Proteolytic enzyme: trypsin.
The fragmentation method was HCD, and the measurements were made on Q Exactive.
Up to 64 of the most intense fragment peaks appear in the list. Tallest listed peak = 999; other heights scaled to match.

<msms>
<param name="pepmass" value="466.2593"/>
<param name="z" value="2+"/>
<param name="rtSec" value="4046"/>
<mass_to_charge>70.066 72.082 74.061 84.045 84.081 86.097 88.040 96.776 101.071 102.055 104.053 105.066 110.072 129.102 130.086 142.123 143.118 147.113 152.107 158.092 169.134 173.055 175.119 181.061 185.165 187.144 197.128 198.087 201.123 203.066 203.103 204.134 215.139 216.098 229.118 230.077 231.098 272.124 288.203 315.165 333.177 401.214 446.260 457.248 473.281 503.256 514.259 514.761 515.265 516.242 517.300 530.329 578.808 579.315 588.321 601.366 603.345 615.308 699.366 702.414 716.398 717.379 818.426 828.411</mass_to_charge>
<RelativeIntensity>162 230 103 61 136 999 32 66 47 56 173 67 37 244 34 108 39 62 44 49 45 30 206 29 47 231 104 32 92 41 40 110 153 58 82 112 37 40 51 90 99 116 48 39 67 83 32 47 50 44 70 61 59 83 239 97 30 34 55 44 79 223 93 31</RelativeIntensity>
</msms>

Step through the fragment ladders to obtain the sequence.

At charge 2+, a precursor m/z of 466.2593 gives a neutral mass of 930.504 Da.

y-ion series, C-terminus onward, starting at 19.018 (water plus a proton):
y1 147.113: +128.095 = K
y2 204.134: +57.021 = G
y3 333.177: +129.043 = E
y4 446.260: +113.083 = L/I
y5 517.300: +71.040 = A
y7 717.379: +200.079 = a gap that could be A + E, or C + P
y8 818.426: +101.047 = T
Step from the last y ion to MH+: 113.09 = L/I

So far the sequence reads LT<gap 200.079>ALEGK, with masses in place of the unread parts. Leu and Ile weigh the same, so both are written L.

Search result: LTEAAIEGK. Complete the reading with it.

EA weighs 200.080, for the gap of 200.079.
Whole peptide: calculated 930.502 Da, measured 930.504.

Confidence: 0.99
Marked peaks: Imm-L/I 86.097, y1-H2O 129.102, a2 187.144, y7 717.379, b2 215.139, Imm-K-NH3 84.081, y2 204.134, b2-H2O 197.128, Imm-T 74.061, y3 333.177, y8 818.426, y3-H2O 315.165, y5 517.300, y1 147.113, Imm-E-H2O 84.045, Imm-E 102.055, y7-H2O 699.366, y4 446.260, internal-TE-CO 203.103, internal-EAA 272.124, parent-H2O++ 457.248, internal-TE 231.098, y1-NH3 130.086